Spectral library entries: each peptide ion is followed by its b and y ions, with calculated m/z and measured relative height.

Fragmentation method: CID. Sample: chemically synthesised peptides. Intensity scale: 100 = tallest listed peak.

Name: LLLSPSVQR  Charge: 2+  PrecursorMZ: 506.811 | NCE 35
[
175.12 (1) y1
227.18 (41) b2
293.67 (10) y5^2
303.18 (2) y2
340.26 (19) b3
393.73 (25) y7^2
427.29 (27) b4
450.27 (2) y8^2
489.28 (3) y4
586.33 (57) y5
673.36 (62) y6
710.44 (2) b7
786.45 (100) y7
838.50 (2) b8
899.53 (1) y8
]

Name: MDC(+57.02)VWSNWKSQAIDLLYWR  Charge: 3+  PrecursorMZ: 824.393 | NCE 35
[
247.07 (2) b2
361.20 (12) y2
375.72 (2) y5^2
407.11 (10) b3
506.17 (8) b4
524.26 (50) y3
525.29 (15) y8^2
604.25 (1) b9^2
632.84 (2) y10^2
637.35 (30) y4
647.77 (4) b10^2
692.25 (17) b5
696.89 (16) y11^2
711.80 (14) b11^2
747.32 (18) b12^2
750.43 (19) y5
779.29 (6) b6
789.92 (11) y12^2
803.86 (14) b13^2
846.95 (15) y13^2
861.37 (20) b14^2
865.46 (46) y6
890.46 (50) y14^2
893.33 (3) b7
917.92 (11) b15^2
974.46 (31) b16^2
978.54 (32) y7
983.50 (100) y15^2
1033.04 (22) y16^2
1049.58 (21) y8
1055.99 (6) b17^2
1079.41 (5) b8
1113.05 (15) y17^2
1149.03 (2) b18^2
1170.57 (12) y18^2
1177.64 (3) y9
1207.50 (4) b9
1264.67 (6) y10
1294.53 (2) b10
1422.59 (1) b11
1493.63 (1) b12
]

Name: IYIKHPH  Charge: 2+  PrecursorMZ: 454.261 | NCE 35
[
156.08 (10) y1
253.13 (42) y2
277.15 (59) b2
316.19 (13) y5^2
376.73 (8) b6^2
390.19 (39) y3
397.72 (49) y6^2
518.28 (44) y4
631.37 (100) y5
655.39 (14) b5
752.45 (7) b6
794.43 (6) y6
]